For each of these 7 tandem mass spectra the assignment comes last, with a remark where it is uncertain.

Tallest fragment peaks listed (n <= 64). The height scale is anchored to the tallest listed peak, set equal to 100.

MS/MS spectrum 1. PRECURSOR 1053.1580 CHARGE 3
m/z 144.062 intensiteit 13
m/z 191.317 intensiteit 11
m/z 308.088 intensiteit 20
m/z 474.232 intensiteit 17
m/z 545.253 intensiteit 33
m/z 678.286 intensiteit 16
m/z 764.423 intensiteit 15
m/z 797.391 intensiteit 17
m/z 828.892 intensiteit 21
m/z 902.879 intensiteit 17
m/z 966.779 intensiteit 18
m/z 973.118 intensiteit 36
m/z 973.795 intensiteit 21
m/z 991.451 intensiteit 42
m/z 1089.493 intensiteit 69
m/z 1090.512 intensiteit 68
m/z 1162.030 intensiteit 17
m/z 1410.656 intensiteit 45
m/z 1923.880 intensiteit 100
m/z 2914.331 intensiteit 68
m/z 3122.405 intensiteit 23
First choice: GGAGPPGPEGGKGAAGP[+15.9949]P[+15.9949]GP[+15.9949]PGAAGTP[+15.9949]GLQGM[+15.9949]P[+15.9949]GER, 0.15; or GGAGPP[+15.9949]GPEGGKGAAGP[+15.9949]PGP[+15.9949]PGAAGTP[+15.9949]GLQGM[+15.9949]P[+15.9949]GER, 0.05; or GGAGP[+15.9949]PGPEGGKGAAGP[+15.9949]PGPP[+15.9949]GAAGTP[+15.9949]GLQGM[+15.9949]P[+15.9949]GER, 0.05; or GGAGP[+15.9949]PGPEGGKGAAGPP[+15.9949]GP[+15.9949]PGAAGTP[+15.9949]GLQGM[+15.9949]P[+15.9949]GER, 0.05; or another sequence or form, 0.70
Neutral mass: 3156.452 Da
Identified fragments, assuming the first:
- 1089.493: y10
- 1090.512: b14
- 545.253: y10++
- 828.892: y17++
- 474.232: y4
- 678.286: y6

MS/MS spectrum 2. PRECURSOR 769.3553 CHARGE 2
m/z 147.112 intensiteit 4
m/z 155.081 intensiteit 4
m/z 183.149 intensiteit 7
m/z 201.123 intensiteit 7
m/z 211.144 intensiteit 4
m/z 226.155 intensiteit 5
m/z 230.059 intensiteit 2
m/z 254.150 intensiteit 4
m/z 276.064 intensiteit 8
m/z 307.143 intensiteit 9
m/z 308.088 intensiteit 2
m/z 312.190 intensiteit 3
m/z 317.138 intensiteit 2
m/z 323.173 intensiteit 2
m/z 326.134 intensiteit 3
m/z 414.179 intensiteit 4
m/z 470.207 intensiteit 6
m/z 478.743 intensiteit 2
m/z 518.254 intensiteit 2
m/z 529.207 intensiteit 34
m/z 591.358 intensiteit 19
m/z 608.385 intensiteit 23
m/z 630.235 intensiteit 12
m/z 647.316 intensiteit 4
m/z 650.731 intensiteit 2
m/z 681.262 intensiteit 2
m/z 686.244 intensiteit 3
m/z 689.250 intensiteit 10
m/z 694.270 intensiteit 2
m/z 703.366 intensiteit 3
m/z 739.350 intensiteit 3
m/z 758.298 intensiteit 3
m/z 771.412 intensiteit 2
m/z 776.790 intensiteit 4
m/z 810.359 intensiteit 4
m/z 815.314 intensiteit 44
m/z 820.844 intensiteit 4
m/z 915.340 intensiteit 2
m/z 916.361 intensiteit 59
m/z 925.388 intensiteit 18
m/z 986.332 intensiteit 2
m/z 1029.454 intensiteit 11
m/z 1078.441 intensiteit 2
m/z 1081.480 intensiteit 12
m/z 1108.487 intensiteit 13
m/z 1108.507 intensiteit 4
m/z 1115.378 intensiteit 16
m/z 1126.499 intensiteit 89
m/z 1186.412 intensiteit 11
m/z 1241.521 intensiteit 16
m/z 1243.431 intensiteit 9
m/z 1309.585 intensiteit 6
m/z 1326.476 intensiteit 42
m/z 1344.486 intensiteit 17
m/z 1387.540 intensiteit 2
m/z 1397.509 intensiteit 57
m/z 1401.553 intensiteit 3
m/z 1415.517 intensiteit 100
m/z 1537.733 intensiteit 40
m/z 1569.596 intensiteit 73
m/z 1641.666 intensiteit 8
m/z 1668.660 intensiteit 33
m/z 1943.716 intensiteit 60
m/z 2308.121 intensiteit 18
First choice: EVDLK[+27.9949]DYEDQQK, 0.40; or another sequence or form, 0.60
Neutral mass: 1536.696 Da
Identified fragments:
- 925.388: y7
- 1081.480: y8
- 201.123: a2
- 1309.585: y10
- 810.359: y6
- 147.112: y1
- 326.134: b3-H2O
- 518.254: y4

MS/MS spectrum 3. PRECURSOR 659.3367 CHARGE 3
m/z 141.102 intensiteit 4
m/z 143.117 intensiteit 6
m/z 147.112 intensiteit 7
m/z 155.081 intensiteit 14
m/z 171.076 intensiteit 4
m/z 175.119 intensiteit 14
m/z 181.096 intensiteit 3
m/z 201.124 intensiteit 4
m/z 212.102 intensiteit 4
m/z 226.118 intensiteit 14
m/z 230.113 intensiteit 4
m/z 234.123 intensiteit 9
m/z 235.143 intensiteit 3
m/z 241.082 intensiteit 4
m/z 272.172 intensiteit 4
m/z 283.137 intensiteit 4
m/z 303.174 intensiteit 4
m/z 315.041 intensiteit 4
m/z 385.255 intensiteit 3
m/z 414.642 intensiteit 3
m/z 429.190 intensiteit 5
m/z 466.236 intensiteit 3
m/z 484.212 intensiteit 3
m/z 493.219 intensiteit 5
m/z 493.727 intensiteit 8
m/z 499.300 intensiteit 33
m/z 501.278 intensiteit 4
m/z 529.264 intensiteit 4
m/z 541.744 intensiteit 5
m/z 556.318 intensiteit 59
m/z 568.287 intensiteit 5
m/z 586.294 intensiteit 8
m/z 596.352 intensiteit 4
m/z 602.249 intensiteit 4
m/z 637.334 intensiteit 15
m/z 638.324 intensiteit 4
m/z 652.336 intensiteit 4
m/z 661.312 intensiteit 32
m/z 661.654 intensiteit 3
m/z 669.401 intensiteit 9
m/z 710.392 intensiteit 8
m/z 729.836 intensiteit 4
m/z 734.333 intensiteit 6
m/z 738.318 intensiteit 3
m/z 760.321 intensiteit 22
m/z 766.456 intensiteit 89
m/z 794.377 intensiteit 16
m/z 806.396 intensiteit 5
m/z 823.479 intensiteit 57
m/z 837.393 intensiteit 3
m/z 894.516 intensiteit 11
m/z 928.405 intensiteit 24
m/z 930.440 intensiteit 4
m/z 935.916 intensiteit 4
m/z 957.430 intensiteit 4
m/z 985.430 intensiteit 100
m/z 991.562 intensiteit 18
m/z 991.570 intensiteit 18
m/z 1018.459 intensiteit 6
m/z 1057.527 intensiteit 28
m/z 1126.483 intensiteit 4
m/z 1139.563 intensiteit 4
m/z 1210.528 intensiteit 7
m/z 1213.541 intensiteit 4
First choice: unidentified
Neutral mass: 1974.988 Da

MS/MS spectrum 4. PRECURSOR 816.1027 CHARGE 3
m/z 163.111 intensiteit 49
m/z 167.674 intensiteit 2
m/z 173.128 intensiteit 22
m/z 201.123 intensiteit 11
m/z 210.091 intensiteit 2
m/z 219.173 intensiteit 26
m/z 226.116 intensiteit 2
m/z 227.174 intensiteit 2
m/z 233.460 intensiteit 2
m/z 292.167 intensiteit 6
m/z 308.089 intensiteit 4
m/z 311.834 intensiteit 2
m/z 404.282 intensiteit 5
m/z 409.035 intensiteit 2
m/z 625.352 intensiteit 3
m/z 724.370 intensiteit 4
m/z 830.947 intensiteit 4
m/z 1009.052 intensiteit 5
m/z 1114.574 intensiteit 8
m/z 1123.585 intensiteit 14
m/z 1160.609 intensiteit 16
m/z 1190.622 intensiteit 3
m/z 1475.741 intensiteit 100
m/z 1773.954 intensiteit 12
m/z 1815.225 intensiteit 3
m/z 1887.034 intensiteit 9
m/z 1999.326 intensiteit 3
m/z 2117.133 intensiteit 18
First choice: SLETEILESLK[+14.0157]SAGQENLETLK, 0.20; or SLETEILESLKSAGQENLE[+14.0157]TLK, 0.05; or SLETEILESLKSAGQE[+14.0157]NLETLK, 0.05; or SLETEILE[+14.0157]SLKSAGQENLETLK, 0.05; or another sequence or form, 0.65
Neutral mass: 2445.286 Da
Identified fragments, assuming the first:
- 173.128: a2
- 2117.133: y19
- 1123.585: y20++
- 1773.954: y16
- 201.123: b2
- 1887.034: y17
- 1114.574: y20-H2O++
- 830.947: y15++

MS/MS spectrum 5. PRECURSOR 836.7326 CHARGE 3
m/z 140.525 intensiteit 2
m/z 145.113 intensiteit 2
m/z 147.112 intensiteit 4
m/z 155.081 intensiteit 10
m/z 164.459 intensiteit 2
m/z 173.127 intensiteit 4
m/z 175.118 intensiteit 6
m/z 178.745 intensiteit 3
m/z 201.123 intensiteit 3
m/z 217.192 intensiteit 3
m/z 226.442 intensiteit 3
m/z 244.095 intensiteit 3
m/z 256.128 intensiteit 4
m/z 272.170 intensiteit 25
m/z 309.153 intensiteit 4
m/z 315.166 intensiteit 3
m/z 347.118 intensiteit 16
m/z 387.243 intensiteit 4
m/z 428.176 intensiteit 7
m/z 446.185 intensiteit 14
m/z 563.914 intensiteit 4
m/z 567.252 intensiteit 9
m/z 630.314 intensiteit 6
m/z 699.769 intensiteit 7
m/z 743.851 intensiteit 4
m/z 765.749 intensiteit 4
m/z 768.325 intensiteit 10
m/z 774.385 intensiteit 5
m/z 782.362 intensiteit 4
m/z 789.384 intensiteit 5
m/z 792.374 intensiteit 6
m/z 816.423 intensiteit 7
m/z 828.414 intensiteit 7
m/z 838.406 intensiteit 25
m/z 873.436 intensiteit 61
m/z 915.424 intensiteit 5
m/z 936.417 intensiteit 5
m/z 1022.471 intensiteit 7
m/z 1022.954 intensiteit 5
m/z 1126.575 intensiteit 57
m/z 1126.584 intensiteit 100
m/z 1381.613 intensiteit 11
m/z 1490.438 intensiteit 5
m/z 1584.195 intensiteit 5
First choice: SSGDVPAPC[+57.0215]PSPSAAPGVGSVEQTPR as its M+1 isotope, 0.90
Share of listed intensity explained: 55%
Neutral mass: 2507.176 Da (M+1 peak)
Order taken from the database: S1-D4, P6-A15, P16-V18, S20-V21, E22-T24
Identified fragments:
- 1126.584: y11
- 873.436: y8
- 272.170: y2
- 347.118: b4
- 446.185: b5
- 1381.613: b15
- 155.081: int PG
- 816.423: y7
- 428.176: b5-H2O
- 175.118: y1
- 630.314: y5
- 256.128: int PSA

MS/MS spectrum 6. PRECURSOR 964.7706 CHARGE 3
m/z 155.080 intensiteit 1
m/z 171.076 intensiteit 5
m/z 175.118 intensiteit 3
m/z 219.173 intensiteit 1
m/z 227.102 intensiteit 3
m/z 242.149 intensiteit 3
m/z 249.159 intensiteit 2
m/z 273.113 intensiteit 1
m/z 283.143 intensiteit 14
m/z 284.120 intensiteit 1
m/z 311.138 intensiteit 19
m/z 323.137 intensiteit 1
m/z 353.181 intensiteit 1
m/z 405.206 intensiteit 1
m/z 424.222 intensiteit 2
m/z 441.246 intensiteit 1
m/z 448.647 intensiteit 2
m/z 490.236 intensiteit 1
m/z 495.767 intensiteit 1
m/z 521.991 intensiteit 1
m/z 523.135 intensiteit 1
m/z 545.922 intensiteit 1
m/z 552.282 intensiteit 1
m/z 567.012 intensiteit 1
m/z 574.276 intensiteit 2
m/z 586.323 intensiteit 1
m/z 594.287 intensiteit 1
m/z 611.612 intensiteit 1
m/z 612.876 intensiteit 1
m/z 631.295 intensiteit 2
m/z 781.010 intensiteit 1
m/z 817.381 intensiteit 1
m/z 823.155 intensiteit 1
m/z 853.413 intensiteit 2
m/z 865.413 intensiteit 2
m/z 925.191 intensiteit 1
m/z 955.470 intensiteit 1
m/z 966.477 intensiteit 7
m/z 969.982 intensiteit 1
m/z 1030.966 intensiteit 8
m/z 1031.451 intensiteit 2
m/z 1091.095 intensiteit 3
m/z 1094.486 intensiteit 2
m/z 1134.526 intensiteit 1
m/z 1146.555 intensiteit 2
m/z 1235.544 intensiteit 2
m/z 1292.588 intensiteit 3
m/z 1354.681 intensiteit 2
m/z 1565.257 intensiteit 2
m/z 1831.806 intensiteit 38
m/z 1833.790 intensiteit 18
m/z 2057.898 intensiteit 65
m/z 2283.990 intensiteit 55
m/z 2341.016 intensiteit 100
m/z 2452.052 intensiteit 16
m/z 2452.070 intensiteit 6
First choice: FYLQGPEPEPGQ[+0.9840]GTEDRFVMYMGSR, 0.80; or another sequence or form, 0.20
Neutral mass: 2891.290 Da
Identified fragments:
- 2341.016: y21
- 2057.898: y18
- 2283.990: y20
- 1831.806: y16
- 311.138: b2
- 2452.052: y22-NH3
- 283.143: a2
- 242.149: int LQ
- 175.118: y1
- 227.102: int PE
- 424.222: b3
- 631.295: y10++
- 1146.555: y9
- 817.381: b7-H2O
- 552.282: b4
- 155.080: int GP

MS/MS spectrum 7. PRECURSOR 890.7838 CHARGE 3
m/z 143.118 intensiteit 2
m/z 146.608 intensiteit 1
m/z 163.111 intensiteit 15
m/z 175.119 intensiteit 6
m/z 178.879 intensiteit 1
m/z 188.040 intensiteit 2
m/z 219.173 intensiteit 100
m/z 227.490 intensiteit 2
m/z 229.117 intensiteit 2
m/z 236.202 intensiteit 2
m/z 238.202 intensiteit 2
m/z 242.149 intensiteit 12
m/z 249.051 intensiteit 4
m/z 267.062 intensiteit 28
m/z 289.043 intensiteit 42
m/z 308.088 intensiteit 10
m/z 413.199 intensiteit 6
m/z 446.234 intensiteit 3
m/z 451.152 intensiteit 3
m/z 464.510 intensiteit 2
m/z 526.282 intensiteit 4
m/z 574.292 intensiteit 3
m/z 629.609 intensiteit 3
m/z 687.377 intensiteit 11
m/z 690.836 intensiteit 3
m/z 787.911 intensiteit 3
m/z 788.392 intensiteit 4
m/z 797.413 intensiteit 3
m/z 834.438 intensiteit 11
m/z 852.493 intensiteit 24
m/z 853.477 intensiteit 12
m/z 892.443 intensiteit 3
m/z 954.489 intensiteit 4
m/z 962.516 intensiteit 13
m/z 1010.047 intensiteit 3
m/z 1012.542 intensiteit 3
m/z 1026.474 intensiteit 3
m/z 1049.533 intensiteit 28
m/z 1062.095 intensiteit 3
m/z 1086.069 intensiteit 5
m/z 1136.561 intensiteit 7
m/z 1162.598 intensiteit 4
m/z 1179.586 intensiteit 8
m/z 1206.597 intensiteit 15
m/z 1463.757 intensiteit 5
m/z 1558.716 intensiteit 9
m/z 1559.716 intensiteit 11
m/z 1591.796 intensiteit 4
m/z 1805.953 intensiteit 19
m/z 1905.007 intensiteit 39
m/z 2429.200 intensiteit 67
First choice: IQASTMAFK[+14.0157]QMEQISQFLQAAER, 0.60; or IQASTMAFKQME[+14.0157]QISQFLQAAER, 0.15; or another sequence or form, 0.25
Neutral mass: 2669.330 Da
Identified fragments, assuming the first:
- 2429.200: y21
- 1049.533: y9
- 1206.597: y21-NH3++
- 962.516: y8
- 242.149: b2
- 687.377: y6
- 834.438: y7
- 1179.586: y20++
- 175.119: y1
- 574.292: y5
- 690.836: b12++
- 446.234: y4

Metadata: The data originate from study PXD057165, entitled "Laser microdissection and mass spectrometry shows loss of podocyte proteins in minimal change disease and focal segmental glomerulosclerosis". Origin (species): Homo sapiens. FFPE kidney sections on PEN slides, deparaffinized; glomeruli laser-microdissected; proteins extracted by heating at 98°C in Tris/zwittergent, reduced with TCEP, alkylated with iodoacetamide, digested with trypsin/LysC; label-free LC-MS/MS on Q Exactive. The digestion used trypsin. Source instrument: Q Exactive.